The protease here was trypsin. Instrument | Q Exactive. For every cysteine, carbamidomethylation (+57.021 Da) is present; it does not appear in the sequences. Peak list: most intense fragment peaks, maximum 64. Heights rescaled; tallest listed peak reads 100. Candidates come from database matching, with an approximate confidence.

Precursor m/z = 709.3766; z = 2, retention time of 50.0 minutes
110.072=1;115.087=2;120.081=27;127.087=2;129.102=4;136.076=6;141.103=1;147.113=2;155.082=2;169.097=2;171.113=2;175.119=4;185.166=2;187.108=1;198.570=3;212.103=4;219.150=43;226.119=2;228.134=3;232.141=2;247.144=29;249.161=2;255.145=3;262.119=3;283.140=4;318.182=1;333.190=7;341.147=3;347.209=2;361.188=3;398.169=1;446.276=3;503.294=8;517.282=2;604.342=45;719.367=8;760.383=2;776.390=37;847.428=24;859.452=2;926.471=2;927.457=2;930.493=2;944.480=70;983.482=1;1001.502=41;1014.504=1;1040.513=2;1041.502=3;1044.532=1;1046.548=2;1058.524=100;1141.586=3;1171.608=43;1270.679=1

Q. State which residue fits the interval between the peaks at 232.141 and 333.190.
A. The gap amounts to 101.049; the matching residue is threonine (T) at residue mass 101.048.

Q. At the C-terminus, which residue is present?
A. Arginine, i.e. R.

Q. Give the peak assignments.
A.
- 175.12: y_1
- 232.14: y_2
- 333.19: y_3
- 446.28: y_4
- 503.29: y_5
- 604.34: y_6
- 719.37: y_7
- 776.39: y_8
- 847.43: y_9
- 944.48: y_10
- 1001.50: y_11
- 1058.52: y_12
- 1171.61: y_13
- 1270.68: y_14
- 247.14: b_2
- 926.47: y_10-H2O
- 927.46: y_10-NH3
- 1040.51: y_12-H2O
- 1041.50: y_12-NH3
- 219.15: a_2
- 127.09: GP-CO internal
- 141.10: PA-CO internal
- 155.08: GP internal
- 169.10: PA internal
- 171.11: IG internal
- 212.10: GGP internal
- 226.12: GPA internal
- 228.13: IGG internal
- 283.14: GGPA internal
- 341.15: PAGD internal
- 120.08: imm(F)

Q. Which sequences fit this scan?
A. FVIGGPAGDTGLTGR (confident)

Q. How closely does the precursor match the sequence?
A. Calculated m/z 709.3753 implies an error of +1.8 ppm.

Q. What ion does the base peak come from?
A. m/z 1058.524 is identified as y_12, representing the last 12 residues (GGPAGDTGLTGR), charge 1+.

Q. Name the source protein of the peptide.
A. S-adenosylmethionine synthase (metK, A0A0B7GQP7, Treponema phagedenis), residues 238 to 252.

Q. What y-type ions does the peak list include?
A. y1, y2, y3, y4, y5, y6, y7, y8, y9, y10, y11, y12, y13 and y14.